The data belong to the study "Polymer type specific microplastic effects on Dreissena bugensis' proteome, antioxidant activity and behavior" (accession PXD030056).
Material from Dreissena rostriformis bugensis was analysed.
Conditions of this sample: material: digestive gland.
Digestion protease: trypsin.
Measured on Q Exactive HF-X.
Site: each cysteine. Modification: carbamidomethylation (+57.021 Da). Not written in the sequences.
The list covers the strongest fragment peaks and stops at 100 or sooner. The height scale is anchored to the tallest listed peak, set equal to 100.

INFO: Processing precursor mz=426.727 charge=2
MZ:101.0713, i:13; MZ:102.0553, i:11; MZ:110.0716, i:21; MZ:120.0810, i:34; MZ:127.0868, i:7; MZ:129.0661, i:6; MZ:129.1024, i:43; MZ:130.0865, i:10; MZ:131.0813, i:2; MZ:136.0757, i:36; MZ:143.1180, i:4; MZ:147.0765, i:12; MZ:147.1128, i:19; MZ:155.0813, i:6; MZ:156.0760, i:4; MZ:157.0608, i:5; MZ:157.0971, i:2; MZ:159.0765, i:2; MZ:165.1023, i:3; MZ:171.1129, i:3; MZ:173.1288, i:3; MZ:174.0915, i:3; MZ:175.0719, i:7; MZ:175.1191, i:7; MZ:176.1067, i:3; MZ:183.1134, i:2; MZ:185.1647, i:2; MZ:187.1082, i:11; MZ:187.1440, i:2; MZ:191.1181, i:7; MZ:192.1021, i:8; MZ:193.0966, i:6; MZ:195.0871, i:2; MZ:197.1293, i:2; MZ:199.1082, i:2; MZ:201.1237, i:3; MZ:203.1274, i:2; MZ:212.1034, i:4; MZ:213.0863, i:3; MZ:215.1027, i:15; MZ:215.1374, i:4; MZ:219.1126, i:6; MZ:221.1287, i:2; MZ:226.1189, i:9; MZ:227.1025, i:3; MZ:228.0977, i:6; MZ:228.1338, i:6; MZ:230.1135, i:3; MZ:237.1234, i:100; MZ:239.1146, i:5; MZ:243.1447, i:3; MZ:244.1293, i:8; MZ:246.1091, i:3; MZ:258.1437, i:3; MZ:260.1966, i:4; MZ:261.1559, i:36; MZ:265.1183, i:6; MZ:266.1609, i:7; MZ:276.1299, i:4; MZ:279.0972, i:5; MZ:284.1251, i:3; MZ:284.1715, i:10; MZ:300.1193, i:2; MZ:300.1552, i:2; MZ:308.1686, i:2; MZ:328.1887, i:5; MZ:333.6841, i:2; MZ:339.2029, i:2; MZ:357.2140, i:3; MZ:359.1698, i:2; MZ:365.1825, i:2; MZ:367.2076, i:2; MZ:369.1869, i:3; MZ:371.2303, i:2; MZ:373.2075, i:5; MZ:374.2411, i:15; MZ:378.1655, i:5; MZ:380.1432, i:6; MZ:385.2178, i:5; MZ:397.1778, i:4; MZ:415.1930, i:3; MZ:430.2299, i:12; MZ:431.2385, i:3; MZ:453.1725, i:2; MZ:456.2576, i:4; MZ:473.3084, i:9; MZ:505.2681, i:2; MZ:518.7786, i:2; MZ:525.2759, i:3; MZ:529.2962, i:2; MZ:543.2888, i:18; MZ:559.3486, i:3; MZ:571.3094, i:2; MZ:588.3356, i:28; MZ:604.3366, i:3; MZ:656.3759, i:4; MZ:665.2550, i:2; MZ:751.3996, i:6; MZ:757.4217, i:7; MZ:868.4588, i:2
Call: TYDVINK, 0.99
PTMs: none
Share of listed intensity explained: 45%
Measured neutral mass: 851.439 Da
Order not fixed by the main ion series: none
Assigned peaks:
y1+: 147.1128
y2+: 261.1559
y3+: 374.2411
y4+: 473.3084
y5+: 588.3356
y6+: 751.3996
b2+: 265.1183
b3+: 380.1432
y1-H2O+: 129.1024
y1-NH3+: 130.0865
y2-H2O+: 243.1447
y2-NH3+: 244.1293
y3-NH3+: 357.2140
y5-NH3+: 571.3094
a2+: 237.1234
int. DVI: 328.1887
int. YDV: 378.1655
imm(Y): 136.0757
Apparently also in the isolation window: LKEEGHETFTVGPEK, charge 4, m/z 425.97; its peaks: b3+ 371.2303, y3+ 373.2075, y4+ 430.2299, y5+ 529.2962